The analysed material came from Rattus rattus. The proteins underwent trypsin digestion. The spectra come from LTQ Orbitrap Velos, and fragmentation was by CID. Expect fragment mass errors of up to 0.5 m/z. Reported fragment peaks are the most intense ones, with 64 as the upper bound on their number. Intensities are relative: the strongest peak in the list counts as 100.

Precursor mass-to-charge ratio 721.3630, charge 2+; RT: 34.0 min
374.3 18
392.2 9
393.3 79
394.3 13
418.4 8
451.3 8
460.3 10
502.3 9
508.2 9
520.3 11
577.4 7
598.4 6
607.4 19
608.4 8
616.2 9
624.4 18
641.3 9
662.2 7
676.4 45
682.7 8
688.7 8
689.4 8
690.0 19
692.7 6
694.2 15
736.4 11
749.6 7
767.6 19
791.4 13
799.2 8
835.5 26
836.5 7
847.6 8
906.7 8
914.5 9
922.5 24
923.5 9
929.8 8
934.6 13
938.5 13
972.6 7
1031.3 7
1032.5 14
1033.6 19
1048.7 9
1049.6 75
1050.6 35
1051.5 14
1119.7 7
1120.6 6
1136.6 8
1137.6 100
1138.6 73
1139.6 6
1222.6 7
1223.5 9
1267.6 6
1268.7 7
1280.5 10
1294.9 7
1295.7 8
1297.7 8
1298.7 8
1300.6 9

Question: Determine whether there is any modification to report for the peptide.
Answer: Yes, list an iTRAQ 8-plex tag on the N-terminus.

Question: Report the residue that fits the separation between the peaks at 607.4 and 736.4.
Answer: Subtraction gives 129.0, which matches the residue mass of glutamate (E) (129.0).

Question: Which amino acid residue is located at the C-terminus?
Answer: Arginine [R].

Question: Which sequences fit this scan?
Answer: [+304.2054]-SQGEEVDFAR
Conf.: 99%

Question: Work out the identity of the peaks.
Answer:
- 393.3: y3
- 1049.6: b7
- 835.5: b5
- 922.5: y8
- 607.4: y5
- 1032.5: b7-NH3 or y9-H2O
- 394.3: y3 iso1
- 934.6: b6
- 736.4: y6
- 520.3: b2
- 508.2: y4
- 392.2: b1
- 502.3: b2-H2O
- 923.5: y8 iso1
- 608.4: y5 iso1
- 847.6: y7-H2O
- 577.4: b3
- 836.5: b5 iso1
- 1267.6: b9

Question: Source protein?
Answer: N(G),N(G)-dimethylarginine dimethylaminohydrolase 1 (Ddah1, O08557, Rattus norvegicus), residues 33 to 42.

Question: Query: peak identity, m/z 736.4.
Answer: m/z 736.4 is y6: the last 6 residues (EVDFAR), charge 1+.

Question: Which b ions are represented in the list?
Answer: b1, b2, b3, b5, b6, b7 and b9.